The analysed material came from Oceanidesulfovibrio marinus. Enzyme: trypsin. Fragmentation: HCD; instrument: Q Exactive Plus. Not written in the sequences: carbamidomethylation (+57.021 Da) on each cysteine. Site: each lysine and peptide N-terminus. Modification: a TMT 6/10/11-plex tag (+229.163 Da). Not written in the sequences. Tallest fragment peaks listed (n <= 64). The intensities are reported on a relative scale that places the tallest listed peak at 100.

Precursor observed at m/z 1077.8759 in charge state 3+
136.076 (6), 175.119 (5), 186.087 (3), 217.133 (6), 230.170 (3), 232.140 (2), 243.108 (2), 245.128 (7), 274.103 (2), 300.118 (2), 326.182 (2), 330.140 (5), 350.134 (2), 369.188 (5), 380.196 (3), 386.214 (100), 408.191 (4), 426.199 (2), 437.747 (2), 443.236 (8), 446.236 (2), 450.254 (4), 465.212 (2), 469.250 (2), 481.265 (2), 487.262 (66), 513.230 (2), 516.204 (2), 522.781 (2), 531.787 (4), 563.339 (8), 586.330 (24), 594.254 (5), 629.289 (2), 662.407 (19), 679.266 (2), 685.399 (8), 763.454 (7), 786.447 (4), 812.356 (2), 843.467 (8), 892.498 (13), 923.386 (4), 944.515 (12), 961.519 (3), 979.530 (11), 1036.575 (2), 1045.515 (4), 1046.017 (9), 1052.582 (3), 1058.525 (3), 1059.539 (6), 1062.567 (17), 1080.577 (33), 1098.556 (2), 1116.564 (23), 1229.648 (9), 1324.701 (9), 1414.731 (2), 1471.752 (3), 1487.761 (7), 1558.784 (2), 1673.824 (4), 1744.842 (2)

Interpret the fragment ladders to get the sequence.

Precursor m/z = 1077.8759, charge = 3+, neutral mass = 3230.606 Da.

Reading the y ions from the C-terminus, with water plus a proton (19.018) as the start:
y1 175.119: +156.101 = R
y2 232.140: +57.021 = G
y4 386.214: +154.074 = perhaps G + P (order unknown)
y5 487.262: +101.048 = T
y6 586.330: +99.068 = V
y7 685.399: +99.069 = V
y8 786.447: +101.048 = T
y9 843.467: +57.020 = G
y10 944.515: +101.048 = T
y11 1059.539: +115.024 = D
y12 1116.564: +57.025 = G
y13 1229.648: +113.084 = L/I
y15 1414.731: +185.083 = perhaps A + N, or G + Q (order unknown)
y16 1471.752: +57.021 = G
y17 1558.784: +87.032 = S
y19 1744.842: +186.058 = perhaps A + D, or E + G (order unknown)
Intact peptide (MH+) less the final y ion: 1486.77 = an unread stretch

For the b series, read from the N-terminus and start from a proton (1.007):
b2 450.254: +449.247 = perhaps G + Y, after taking off the terminal +229.16 (order unknown)
b3 563.339: +113.085 = L/I
b4 662.407: +99.068 = V
b5 763.454: +101.047 = T
b6 892.498: +129.044 = E
b7 979.530: +87.032 = S
b8 1080.577: +101.047 = T
b10 1324.701: +244.124 = perhaps F + P, or L/I + M (order unknown)
b11 1487.761: +163.060 = Y
b ion 1673.824: +186.063 = perhaps W, or A + D, or E + G (order unknown)

Reading, N- to C-terminus: [gap 449.247]LVTEST[gap 244.124]Y[gap 186.063]SG[gap 185.083]LGDTGTVVT[gap 154.074]GR (unresolved stretches are given as masses). L stands for leucine or isoleucine, which have the same mass.

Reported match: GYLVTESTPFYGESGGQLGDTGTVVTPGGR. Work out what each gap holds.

(+229.16)-GY accounts for the 449.247 gap (calc. 449.248).
PF accounts for the 244.124 gap (calc. 244.121).
GE accounts for the 186.063 gap (calc. 186.064).
GQ accounts for the 185.083 gap (calc. 185.080).
PG accounts for the 154.074 gap (calc. 154.074).
Whole peptide: calculated 3230.593 Da, measured 3230.606.

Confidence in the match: almost certain, 99%
Fragment matches: 175.119 is y1 | 232.140 is y2 | 386.214 is y4 | 487.262 is y5 | 586.330 is y6 | 685.399 is y7 | 786.447 is y8 | 843.467 is y9 | 944.515 is y10 | 1059.539 is y11 | 1116.564 is y12 | 1229.648 is y13 | 1414.731 is y15 | 1471.752 is y16 | 1558.784 is y17 | 1744.842 is y19 | 450.254 is b2 | 563.339 is b3 | 662.407 is b4 | 763.454 is b5 | 892.498 is b6 | 979.530 is b7 | 1080.577 is b8 | 1324.701 is b10 | 1487.761 is b11 | 1673.824 is b13 | 369.188 is y4-NH3 | 469.250 is y5-H2O | 1098.556 is y12-H2O | 961.519 is b7-H2O | 1062.567 is b8-H2O | 1052.582 is a8 | 186.087 is int GQ | 217.133 is int PF-CO | 243.108 is int GGQ | 245.128 is int PF | 274.103 is int GES | 330.140 is int SGGQ | 350.134 is int YGE | 408.191 is int PFY | 465.212 is int PFYG | 594.254 is int PFYGE | 136.076 is Y immonium | 230.170 is intact tag